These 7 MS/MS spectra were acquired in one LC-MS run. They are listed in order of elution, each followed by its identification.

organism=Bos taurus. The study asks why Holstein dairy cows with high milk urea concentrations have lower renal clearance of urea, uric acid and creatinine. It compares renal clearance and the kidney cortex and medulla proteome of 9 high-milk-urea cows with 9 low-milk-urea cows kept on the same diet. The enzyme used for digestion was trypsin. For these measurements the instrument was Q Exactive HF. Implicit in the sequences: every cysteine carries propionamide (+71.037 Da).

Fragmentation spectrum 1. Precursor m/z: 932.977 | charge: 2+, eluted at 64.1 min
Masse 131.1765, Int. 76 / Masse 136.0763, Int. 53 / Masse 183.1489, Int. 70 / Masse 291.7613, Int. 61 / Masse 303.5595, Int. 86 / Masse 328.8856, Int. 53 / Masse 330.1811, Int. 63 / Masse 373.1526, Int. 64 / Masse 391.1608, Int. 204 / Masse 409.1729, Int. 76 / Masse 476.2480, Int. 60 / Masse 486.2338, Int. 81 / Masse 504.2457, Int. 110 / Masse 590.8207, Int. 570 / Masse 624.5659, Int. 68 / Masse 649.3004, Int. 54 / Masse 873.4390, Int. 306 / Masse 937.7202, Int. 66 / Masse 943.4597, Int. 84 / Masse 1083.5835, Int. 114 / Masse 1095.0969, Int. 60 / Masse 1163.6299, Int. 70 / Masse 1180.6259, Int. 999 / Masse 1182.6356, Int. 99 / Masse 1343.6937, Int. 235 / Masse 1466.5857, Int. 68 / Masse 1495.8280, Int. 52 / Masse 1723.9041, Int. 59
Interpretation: SSFSIYPPIPGQESSLR (probable, 90%)
Theoretical neutral mass: 1863.9367 Da | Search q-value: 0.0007 | From protein: Small ribosomal subunit protein uS11m (MRPS11, P82911)
Explained peaks: 1180.63 [y_11], 590.82 [y_11 2+], 873.44 [y_8], 1343.69 [y_12], 391.16 [b_4-H2O], 1083.58 [y_10], 504.25 [b_5-H2O], 409.17 [b_4], 136.08 [imm. Y]

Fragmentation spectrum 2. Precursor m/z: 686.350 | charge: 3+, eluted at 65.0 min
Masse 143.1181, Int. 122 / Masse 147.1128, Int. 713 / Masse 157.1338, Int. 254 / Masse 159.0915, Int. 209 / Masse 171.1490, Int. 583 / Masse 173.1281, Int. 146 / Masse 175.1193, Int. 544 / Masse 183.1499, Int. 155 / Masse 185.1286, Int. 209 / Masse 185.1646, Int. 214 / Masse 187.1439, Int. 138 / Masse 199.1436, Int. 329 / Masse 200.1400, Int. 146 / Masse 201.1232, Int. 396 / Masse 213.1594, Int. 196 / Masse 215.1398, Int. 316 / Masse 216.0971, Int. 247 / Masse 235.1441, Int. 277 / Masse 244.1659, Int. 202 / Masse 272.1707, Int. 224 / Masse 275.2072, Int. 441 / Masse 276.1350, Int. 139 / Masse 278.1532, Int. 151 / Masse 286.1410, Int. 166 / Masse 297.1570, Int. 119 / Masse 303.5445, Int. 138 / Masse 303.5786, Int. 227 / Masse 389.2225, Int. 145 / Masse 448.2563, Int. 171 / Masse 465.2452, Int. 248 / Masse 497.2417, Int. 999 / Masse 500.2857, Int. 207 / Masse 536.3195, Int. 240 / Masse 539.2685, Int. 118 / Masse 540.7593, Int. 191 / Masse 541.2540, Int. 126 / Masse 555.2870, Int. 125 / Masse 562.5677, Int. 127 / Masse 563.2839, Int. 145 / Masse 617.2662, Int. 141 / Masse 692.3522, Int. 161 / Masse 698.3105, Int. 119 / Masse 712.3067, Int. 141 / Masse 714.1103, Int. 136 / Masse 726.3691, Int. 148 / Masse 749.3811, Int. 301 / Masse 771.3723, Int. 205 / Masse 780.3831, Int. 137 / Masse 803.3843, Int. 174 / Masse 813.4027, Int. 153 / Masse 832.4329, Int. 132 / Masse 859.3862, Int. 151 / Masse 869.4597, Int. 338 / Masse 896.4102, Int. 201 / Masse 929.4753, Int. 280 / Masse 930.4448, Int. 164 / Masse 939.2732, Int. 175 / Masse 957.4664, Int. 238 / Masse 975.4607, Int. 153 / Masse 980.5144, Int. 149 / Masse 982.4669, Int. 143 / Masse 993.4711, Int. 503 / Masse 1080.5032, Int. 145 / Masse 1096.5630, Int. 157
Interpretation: VVSQYSSLLSPM[Oxidation]SVDAVMK (confident, 99%)
Theoretical neutral mass: 2056.0221 Da | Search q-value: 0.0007 | From protein: T-complex protein 1 subunit delta (CCT4, Q2T9X2)
Explained peaks: 497.24 [y_9 2+], 147.11 [y_1], 171.15 [a_2], 993.47 [y_9], 199.14 [b_2], 749.38 [y_7], 929.48 [y_9-CH4SO], 896.41 [y_8], 540.76 [y_10 2+], 448.26 [y_4], 286.14 [int. VDA], 813.40 [y_15-H2O 2+], 975.46 [y_9-H2O], 278.15 [y_2], 1080.50 [y_10], 563.28 [y_5]

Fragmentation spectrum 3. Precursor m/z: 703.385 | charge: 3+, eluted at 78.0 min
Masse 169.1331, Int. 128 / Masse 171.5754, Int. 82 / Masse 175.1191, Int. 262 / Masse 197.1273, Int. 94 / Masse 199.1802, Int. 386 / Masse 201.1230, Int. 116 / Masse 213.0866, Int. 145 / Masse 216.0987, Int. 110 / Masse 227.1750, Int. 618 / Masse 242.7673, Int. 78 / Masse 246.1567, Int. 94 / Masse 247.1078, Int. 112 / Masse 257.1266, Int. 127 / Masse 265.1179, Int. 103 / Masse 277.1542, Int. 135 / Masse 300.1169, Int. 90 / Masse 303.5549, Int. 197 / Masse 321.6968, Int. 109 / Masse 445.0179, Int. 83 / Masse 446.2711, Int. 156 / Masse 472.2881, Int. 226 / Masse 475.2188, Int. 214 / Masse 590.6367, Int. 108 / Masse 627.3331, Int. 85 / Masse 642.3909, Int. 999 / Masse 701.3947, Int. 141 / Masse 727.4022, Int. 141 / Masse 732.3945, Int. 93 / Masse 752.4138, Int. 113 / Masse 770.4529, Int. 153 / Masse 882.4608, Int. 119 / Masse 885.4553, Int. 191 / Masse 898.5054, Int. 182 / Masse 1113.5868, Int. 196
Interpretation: EYSILLYISQQQPVTVAR (probable, 90%)
Theoretical neutral mass: 2107.1314 Da | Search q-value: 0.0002 | From protein: peptidylprolyl isomerase (FKBP15, A0AAA9TG77)
Explained peaks: 642.39 [y_6], 227.18 [int. IL], 199.18 [int. IL-CO], 175.12 [y_1], 475.22 [b_4-H2O], 1113.59 [y_10], 898.51 [y_8], 446.27 [y_4], 770.45 [y_7], 701.39 [b_6-H2O], 277.15 [int. LY], 169.13 [int. PV-CO], 882.46 [b_7], 201.12 [int. SI], 216.10 [int. SQ], 321.70 [y_6 2+], 265.12 [a_2], 246.16 [y_2], 197.13 [int. PV]

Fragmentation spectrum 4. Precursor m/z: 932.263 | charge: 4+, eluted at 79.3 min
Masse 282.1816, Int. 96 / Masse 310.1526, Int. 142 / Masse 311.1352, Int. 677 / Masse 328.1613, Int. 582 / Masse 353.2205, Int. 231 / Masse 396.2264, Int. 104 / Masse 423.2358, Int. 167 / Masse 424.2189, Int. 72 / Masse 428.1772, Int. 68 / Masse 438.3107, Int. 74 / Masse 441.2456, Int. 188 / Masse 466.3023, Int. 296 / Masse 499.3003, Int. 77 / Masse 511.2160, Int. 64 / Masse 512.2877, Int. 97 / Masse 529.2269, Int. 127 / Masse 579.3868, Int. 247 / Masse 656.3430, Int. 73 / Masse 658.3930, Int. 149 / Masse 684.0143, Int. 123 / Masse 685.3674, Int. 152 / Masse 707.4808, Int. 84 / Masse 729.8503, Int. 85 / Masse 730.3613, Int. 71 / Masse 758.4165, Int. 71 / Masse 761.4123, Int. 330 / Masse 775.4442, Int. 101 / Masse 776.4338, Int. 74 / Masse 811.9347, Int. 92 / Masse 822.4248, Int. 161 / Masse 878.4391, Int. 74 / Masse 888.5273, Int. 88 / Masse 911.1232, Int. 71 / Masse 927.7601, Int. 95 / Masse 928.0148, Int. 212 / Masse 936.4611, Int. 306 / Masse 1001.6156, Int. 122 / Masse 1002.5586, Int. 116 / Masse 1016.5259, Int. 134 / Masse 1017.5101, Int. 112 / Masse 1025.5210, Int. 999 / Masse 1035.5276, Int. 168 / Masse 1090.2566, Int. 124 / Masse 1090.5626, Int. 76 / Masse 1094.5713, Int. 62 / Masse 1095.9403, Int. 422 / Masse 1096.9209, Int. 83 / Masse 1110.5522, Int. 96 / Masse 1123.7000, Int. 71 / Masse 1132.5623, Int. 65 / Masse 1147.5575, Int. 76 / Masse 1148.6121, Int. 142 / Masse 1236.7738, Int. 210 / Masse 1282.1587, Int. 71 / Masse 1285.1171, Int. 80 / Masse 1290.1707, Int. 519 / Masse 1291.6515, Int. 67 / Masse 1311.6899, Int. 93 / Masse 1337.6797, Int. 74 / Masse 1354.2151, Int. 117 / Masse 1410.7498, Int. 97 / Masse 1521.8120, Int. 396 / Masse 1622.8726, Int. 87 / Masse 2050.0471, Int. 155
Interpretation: QAQIPLAAIIKPFATIPSNETPLYLVNHGEAGPVR (probable, 90%)
Theoretical neutral mass: 3725.0305 Da | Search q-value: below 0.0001 | From protein: SEC24 homolog D, COPII coat complex component (SEC24D, A0AAA9TZY5)
Explained peaks: 1025.52 [y_19 2+], 311.14 [b_3-NH3], 328.16 [b_3], 1290.17 [y_24 2+], 1095.94 [y_31 3+], 1521.81 [y_14], 761.41 [y_14 2+], 936.46 [y_9], 466.30 [int. PLAAI], 579.39 [int. PLAAII], 353.22 [int. PLAA], 928.01 [parent-NH3 4+], 441.25 [b_4], 1035.53 [y_10], 423.24 [b_4-H2O], 822.42 [y_8], 2050.05 [y_19], 685.37 [y_7], 310.15 [b_3-H2O], 1148.61 [y_11], 1016.53 [y_19-H2O 2+], 529.23 [int. PSNET], 684.01 [y_19 3+], 1001.62 [b_10-H2O], 1354.22 [y_25 2+], 1017.51 [y_10-H2O], 775.44 [b_8-H2O], 1410.75 [y_26 2+], 282.18 [int. PLA], 927.76 [parent-H2O 4+], 1311.69 [y_12], 811.93 [y_15 2+], 888.53 [b_9-H2O], 1622.87 [y_15], 499.30 [y_5], 776.43 [b_8-NH3], 656.34 [y_12 2+], 424.22 [b_4-NH3], 428.18 [int. PSNE]

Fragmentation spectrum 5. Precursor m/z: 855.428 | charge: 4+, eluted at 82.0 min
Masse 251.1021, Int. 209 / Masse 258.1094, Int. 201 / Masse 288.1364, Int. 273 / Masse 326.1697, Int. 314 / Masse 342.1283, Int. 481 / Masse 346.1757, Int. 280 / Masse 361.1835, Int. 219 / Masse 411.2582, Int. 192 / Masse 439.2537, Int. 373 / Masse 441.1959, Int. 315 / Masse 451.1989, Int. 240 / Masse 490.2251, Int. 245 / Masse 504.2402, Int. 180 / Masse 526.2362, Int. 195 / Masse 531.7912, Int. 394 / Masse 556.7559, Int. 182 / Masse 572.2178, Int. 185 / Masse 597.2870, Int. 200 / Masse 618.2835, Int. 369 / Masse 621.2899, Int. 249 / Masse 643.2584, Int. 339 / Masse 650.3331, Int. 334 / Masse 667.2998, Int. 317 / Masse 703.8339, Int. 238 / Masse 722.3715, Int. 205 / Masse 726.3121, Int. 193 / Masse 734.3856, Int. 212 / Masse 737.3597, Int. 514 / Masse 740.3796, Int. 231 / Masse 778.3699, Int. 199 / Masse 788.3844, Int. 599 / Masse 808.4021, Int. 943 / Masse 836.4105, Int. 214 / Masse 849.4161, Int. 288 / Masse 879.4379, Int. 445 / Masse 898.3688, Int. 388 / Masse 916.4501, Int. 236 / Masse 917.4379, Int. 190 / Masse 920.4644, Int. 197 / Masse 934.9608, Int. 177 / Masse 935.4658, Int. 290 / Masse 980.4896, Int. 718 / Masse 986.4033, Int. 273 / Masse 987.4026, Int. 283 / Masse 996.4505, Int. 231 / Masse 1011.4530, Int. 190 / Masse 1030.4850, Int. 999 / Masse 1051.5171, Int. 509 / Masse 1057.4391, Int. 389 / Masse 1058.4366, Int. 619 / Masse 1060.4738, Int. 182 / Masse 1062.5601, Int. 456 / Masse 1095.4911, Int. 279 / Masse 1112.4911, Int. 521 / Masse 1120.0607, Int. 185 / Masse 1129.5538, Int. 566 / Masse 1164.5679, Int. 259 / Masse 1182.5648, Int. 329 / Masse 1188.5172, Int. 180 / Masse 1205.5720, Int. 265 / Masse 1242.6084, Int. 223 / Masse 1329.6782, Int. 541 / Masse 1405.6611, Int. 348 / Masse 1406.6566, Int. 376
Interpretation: VEPIPWNQAEGDLTPDEVVSLVNQGLQEGER (probable, 90%)
Theoretical neutral mass: 3417.6688 Da | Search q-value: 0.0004 | From protein: Adenosine deaminase (ADA, P56658)
Explained peaks: 1030.49 [y_9], 788.38 [y_7], 1129.55 [y_10], 1329.68 [y_12], 342.13 [int. PDE], 439.25 [b_4], 618.28 [y_5], 441.20 [int. PDEV], 326.17 [b_3], 935.47 [y_17 2+ M+1], 1164.57 [b_10], 490.23 [y_4], 916.45 [y_8], 361.18 [y_3], 258.11 [int. AEG], 526.24 [int. PWNQ], 411.26 [a_4], 934.96 [y_17 2+]
Probable second peptide in the scan: LCYVALDFEQEMATAASSSSLEK, charge 3, m/z 855.40; its peaks: 288.14 [b_2], 451.20 [b_3], 650.33 [y_6], 734.39 [b_6], 808.40 [y_8], 849.42 [b_7], 879.44 [y_9], 980.49 [y_10], 1051.52 [y_11], 1182.56 [y_12]

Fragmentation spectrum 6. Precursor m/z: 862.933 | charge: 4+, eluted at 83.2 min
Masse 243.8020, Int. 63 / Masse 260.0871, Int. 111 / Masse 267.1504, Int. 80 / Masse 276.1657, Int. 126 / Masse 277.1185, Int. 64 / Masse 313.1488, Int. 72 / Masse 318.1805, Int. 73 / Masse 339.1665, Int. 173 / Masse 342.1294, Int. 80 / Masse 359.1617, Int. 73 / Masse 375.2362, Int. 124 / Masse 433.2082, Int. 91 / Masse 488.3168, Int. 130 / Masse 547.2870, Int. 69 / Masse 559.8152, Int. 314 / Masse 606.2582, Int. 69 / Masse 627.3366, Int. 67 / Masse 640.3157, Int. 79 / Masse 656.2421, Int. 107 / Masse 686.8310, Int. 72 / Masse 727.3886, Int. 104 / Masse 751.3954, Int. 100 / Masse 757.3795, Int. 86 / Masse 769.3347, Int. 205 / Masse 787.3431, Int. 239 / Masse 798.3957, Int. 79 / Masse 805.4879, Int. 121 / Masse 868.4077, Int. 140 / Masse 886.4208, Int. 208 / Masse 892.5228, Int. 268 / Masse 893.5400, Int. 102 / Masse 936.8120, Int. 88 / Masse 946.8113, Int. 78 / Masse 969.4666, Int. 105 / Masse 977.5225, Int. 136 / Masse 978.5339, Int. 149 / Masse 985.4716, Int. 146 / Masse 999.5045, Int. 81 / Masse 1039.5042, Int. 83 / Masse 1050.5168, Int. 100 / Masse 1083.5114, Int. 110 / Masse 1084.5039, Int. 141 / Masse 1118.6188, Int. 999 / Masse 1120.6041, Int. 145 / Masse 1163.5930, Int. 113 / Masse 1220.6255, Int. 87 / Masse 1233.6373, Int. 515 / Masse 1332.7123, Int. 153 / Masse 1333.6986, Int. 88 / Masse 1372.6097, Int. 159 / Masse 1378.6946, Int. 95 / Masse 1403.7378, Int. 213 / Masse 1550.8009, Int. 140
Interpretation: EETEGQIVVSGDAGVAGEGLFAVDPESGFLLVTR (probable, 90%)
Theoretical neutral mass: 3447.7046 Da | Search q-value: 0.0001 | From protein: Cadherin-16 (CDH16, Q5E9G7)
Explained peaks: 1118.62 [y_10], 1233.64 [y_11], 559.82 [y_10 2+], 892.52 [y_8], 787.34 [b_7], 1403.74 [y_13], 886.42 [b_8], 769.33 [b_7-H2O], 1372.61 [b_14], 1332.71 [y_12], 985.47 [b_9], 1550.80 [y_14], 868.41 [b_8-H2O], 488.32 [y_4], 276.17 [y_2], 375.24 [y_3], 805.49 [y_7], 260.09 [int. SGD], 656.24 [b_6-H2O], 433.21 [int. FAVD], 342.13 [b_3-H2O], 318.18 [int. GLF]

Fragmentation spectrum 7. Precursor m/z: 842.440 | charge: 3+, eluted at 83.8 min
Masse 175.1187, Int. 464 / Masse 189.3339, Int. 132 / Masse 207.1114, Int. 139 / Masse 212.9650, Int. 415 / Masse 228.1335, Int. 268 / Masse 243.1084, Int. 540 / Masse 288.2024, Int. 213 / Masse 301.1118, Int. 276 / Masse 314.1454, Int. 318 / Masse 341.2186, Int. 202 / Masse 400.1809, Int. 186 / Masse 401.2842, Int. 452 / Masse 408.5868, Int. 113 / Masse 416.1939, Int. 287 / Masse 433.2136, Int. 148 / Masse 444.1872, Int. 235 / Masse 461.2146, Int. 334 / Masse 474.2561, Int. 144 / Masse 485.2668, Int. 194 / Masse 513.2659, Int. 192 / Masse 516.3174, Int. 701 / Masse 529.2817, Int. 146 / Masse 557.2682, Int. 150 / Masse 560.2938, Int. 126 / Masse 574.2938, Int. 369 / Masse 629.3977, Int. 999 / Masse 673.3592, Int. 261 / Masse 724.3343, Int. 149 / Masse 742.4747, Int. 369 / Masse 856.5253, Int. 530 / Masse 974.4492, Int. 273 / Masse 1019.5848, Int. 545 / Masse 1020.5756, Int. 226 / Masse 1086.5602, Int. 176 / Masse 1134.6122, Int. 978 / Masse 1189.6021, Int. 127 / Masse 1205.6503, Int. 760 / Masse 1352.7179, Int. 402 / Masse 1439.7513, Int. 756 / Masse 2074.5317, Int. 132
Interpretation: GGQAFIVGDQISFADYNLLDLLR (confident, 99%)
Theoretical neutral mass: 2524.2962 Da | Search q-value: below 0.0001
Explained peaks: 629.40 [y_5], 1134.61 [y_9], 1205.65 [y_10], 1439.75 [y_12], 516.32 [y_4], 1019.58 [y_8], 243.11 [b_3], 856.53 [y_7], 175.12 [y_1], 401.28 [y_3], 1352.72 [y_11], 574.29 [b_6], 742.47 [y_6], 461.21 [b_5], 314.15 [b_4], 301.11 [int. GDQ], 228.13 [int. NL], 673.36 [b_7], 444.19 [b_5-NH3], 288.20 [y_2], 341.22 [int. NLL], 400.18 [int. VGDQ], 1086.56 [b_11], 557.27 [b_6-NH3]